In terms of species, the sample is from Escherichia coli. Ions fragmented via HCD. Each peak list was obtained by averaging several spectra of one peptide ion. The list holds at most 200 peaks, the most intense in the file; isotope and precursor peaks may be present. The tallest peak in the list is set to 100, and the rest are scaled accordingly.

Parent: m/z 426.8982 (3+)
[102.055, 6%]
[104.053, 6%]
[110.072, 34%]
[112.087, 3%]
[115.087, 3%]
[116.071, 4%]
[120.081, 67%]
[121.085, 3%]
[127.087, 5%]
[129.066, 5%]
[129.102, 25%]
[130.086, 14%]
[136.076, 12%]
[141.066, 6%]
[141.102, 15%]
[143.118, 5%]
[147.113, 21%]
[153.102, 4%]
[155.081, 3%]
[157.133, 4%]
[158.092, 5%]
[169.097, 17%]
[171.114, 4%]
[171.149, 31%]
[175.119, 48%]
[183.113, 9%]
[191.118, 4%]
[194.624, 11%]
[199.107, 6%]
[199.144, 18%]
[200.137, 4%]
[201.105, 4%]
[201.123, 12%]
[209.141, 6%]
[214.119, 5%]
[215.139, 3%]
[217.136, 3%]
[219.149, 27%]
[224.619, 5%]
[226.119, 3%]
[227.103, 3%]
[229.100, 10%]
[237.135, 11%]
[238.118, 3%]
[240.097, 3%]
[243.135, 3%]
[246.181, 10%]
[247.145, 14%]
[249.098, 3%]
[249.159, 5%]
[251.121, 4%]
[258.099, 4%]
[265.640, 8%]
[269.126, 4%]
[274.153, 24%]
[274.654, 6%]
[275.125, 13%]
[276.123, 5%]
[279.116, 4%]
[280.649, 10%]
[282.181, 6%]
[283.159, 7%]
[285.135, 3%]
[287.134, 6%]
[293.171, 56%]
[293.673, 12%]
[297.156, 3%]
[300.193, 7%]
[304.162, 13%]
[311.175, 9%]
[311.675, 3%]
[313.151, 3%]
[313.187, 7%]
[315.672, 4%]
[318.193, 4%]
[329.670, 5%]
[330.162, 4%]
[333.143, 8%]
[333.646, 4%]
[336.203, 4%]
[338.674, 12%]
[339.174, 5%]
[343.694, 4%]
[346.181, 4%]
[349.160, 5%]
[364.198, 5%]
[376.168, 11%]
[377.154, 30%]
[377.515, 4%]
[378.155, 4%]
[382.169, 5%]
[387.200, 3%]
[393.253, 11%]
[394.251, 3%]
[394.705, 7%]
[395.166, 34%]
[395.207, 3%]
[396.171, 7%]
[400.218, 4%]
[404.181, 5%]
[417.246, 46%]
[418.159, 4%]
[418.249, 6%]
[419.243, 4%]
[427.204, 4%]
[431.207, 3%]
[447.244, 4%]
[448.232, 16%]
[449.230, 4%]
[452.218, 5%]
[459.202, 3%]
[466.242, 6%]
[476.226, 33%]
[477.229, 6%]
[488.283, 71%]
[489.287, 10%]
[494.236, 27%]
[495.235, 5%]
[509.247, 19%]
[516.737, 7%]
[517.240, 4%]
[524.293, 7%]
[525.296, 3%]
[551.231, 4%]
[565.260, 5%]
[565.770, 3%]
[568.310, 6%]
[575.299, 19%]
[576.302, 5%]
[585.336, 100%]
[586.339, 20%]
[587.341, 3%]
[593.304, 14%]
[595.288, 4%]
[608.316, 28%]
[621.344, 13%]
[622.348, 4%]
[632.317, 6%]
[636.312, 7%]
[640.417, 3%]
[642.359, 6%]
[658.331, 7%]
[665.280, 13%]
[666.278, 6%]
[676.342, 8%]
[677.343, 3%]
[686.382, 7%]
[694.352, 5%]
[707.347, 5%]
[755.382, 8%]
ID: EQHVVTPALER
Est. probability: 0.99
PTMs: none
Chemical formula: C55H91N17O18
Calculated mass: 1277.6728 Da
Cleavages seen: 8 of 10
Protein match: Glycerol dehydrogenase (gldA, P0A9S5)
Species: Escherichia coli
Order not fixed by the main ion series: E1-H3
Ions assigned: 102.055 [a1], 110.072 [Imm-H], 112.087 [Imm-R-NH3], 141.102 [int(PA-CO)], 158.092 [y1-NH3], 169.097 [int(PA)], 171.114 [int(TP-CO)], 171.149 [int(VV-CO)], 175.119 [y1], 183.113 [int(VT-H2O)], 199.107 [int(TP)], 199.144 [int(VV)], 201.123 [int(VT)], 209.141 [int(HV-CO)], 215.139 [int(LE-CO)], 237.135 [int(HV)], 240.097 [b2-H2O], 243.135 [int(LE)], 282.181 [int(PAL)], 287.134 [y2-NH3], 293.171 [y5^2], 293.673 [y5^2 isotope], 297.156 [b5^2], 300.193 [int(VVT)], 304.162 [y2], 336.203 [int(HVV)], 338.674 [b6-H2O^2], 339.174 [b6-H2O^2 isotope], 343.694 [y6^2], 377.154 [b3-H2O], 378.155 [b3-H2O isotope], 387.200 [b7-H2O^2], 395.166 [b3], 396.171 [b3 isotope], 400.218 [y3-NH3], 417.246 [y3], 418.249 [y3 isotope], 466.242 [a4], 476.226 [b4-H2O], 477.229 [b4-H2O isotope], 488.283 [y4], 489.287 [y4 isotope], 494.236 [b4], 495.235 [b4 isotope], 568.310 [y5-NH3], 575.299 [b5-H2O], 576.302 [b5-H2O isotope], 585.336 [y5], 586.339 [y5 isotope], 587.341 [y5 2nd isotope], 593.304 [b5], 676.342 [b6-H2O], 677.343 [b6-H2O isotope], 686.382 [y6], 694.352 [b6]